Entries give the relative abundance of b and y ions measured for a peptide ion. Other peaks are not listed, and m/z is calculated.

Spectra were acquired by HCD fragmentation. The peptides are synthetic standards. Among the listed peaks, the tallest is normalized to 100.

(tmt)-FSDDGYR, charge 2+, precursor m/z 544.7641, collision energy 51
* 751.346 (8) (b5)
* 712.290 (2) (y6)
* 694.325 (32) (b4)
* 579.298 (37) (b3)
* 510.231 (14) (y4)
* 464.271 (11) (b2)
* 395.204 (83) (y3)
* 377.239 (17) (b1)
* 338.182 (4) (y2)
* 175.119 (100) (y1)

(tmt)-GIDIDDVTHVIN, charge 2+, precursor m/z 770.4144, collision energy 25
* 1058.557 (6) (b8)
* 957.509 (2) (b7)
* 858.441 (3) (b6)
* 797.415 (1) (y7)
* 743.414 (2) (b5)
* 704.388 (58) (b11 2+)
* 682.388 (2) (y6)
* 647.846 (100) (b10 2+)
* 598.311 (64) (b9 2+)
* 583.320 (2) (y5)
* 515.303 (3) (b3)
* 482.272 (4) (y4)
* 345.213 (1) (y3)

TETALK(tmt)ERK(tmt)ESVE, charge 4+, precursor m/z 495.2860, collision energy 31
* 626.363 (17) (y12 3+)
* 611.028 (4) (b12 3+)
* 583.349 (100) (y11 3+)
* 578.005 (3) (b11 3+)
* 553.306 (1) (y7 2+)
* 549.666 (12) (y10 3+)
* 525.987 (6) (y9 3+)
* 231.098 (10) (b2)
* 148.060 (4) (y1)

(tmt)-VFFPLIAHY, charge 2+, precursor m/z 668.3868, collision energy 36
* 1017.633 (37) (b7)
* 946.596 (41) (b6)
* 833.512 (96) (b5)
* 720.428 (13) (b4)
* 713.398 (3) (y6)
* 623.375 (100) (b3)
* 577.850 (1) (b8 2+)
* 503.261 (3) (y4)
* 476.307 (35) (b2)
* 390.177 (12) (y3)
* 329.239 (18) (b1)
* 319.140 (47) (y2)

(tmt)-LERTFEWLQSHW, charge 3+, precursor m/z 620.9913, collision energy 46
* 1304.720 (3) (b8)
* 1191.636 (8) (b7)
* 1005.557 (22) (b6)
* 876.514 (2) (b5)
* 760.409 (1) (b10 2+)
* 716.893 (13) (b9 2+)
* 652.864 (21) (b8 2+)
* 628.398 (2) (b3)
* 596.322 (53) (b7 2+)
* 503.282 (100) (b6 2+)
* 472.297 (13) (b2)
* 438.761 (10) (b5 2+)
* 429.188 (3) (y3)
* 365.226 (5) (b4 2+)
* 343.254 (11) (b1)
* 342.156 (19) (y2)
* 314.703 (9) (b3 2+)
* 205.097 (7) (y1)

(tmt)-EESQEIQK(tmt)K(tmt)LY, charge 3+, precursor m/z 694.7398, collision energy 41
* 1379.866 (4) (y7)
* 1250.824 (4) (y6)
* 1137.740 (8) (y5)
* 1073.531 (27) (b7)
* 1009.681 (10) (y4)
* 945.473 (39) (b6)
* 862.503 (11) (y10 2+)
* 832.389 (100) (b5)
* 797.982 (11) (y9 2+)
* 754.466 (6) (y8 2+)
* 715.898 (22) (b8 2+)
* 703.346 (44) (b4)
* 690.437 (9) (y7 2+)
* 652.423 (29) (y3)
* 625.915 (12) (y6 2+)
* 575.287 (27) (b3)
* 569.373 (10) (y5 2+)
* 505.344 (6) (y4 2+)
* 488.255 (46) (b2)
* 359.213 (39) (b1)
* 182.081 (3) (y1)